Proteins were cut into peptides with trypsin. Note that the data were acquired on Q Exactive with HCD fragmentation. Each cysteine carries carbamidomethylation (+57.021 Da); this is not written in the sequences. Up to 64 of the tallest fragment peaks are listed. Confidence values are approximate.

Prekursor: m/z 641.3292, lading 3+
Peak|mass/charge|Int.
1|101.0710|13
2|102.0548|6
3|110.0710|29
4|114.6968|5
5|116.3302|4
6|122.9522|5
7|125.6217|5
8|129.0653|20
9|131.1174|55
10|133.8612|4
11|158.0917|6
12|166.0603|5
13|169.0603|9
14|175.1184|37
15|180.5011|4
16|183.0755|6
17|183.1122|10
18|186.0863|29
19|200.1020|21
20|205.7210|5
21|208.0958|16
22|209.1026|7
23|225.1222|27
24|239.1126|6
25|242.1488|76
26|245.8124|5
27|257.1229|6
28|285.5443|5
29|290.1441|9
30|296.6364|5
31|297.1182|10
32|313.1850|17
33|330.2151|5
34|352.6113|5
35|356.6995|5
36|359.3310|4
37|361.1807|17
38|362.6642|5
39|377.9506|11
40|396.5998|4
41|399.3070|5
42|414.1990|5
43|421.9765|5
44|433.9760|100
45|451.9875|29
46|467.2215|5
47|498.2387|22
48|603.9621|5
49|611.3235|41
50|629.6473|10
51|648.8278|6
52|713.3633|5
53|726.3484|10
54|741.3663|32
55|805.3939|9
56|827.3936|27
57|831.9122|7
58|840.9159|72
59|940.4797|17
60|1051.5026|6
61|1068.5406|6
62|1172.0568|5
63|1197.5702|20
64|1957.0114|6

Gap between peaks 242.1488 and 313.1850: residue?
The gap equals 71.0362 and corresponds to alanine (A), which has a residue mass of 71.0371.

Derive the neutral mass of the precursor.
It comes to 1920.966 Da, via (m/z − 1.00728) × 3.

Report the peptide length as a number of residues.
Number of residues: 17.

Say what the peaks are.
y1 175.1184; y2 290.1441; y3 361.1807; y4 498.2387; y5 611.3235; y6 726.3484; y7 827.3936; y7^2 414.1990; y8 940.4797; y9 1068.5406; y10 1197.5702; y11^2 648.8278; y13^2 741.3663; y14^2 805.3939; y15^2 840.9159; b2 242.1488; b3 313.1850; y1-NH3 158.0917; y9-NH3 1051.5026; y15-H2O^2 831.9122; b2-NH3 225.1222; int(QG) 186.0863; int(QA) 200.1020; int(HA) 209.1026; int(AQG) 257.1229; int(TDLH) 467.2215; imm Q 101.0710; imm E 102.0548; imm H 110.0710

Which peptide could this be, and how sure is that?
- LQAQGQVEQLTDLHADR, probability 0.99

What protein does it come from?
Dolichyl-diphosphooligosaccharide--protein glycosyltransferase subunit 1 (Bma-ribo-1, A0A0K0JKY4), residues 469 to 485.